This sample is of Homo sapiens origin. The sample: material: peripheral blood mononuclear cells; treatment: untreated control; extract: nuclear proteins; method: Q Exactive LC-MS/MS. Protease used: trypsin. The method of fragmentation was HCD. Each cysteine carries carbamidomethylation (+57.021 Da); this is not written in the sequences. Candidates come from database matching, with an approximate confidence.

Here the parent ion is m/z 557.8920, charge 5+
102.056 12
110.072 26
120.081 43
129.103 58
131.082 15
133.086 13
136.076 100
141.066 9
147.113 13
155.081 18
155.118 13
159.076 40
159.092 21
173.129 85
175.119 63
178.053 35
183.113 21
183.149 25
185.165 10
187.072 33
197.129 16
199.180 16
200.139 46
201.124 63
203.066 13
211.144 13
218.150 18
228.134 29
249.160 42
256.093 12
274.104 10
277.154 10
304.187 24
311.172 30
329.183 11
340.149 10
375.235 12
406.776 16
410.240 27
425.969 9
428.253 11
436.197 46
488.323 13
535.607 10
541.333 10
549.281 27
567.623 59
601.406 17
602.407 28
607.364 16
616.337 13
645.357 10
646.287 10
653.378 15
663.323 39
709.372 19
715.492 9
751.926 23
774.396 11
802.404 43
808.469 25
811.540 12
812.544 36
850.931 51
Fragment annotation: 175.119 -> y1+; 607.364 -> y4+; 304.187 -> y4++; 616.337 -> y9++; 709.372 -> y11++; 802.404 -> y13++; 850.931 -> y14++; 567.623 -> y14+++; 228.134 -> b2+; 329.183 -> b3+; 428.253 -> b4+; 541.333 -> b5+; 311.172 -> b3-H2O+; 410.240 -> b4-H2O+; 200.139 -> a2+; 256.093 -> int(SDA-H2O); 274.104 -> int(SDA); 102.056 -> imm E; 110.072 -> imm H; 136.076 -> imm Y
Candidate: NLTVILSDASAPGEGEHKIMDYIRR
Probability: 0.90
PTMs: none | Formula: C120H197N35O39S | Monoisotopic mass: 2784.4229 Da | Mass error: +0.3 ppm | From protein: 5'-3' exoribonuclease 2 (XRN2, Q9H0D6) | Taxon: Homo sapiens | Observed mass: 2784.424 Da | Residues whose order the peaks leave open: N1-L2, L6-A11, G13-E14, G15-E16, H17-D21, Y22-R24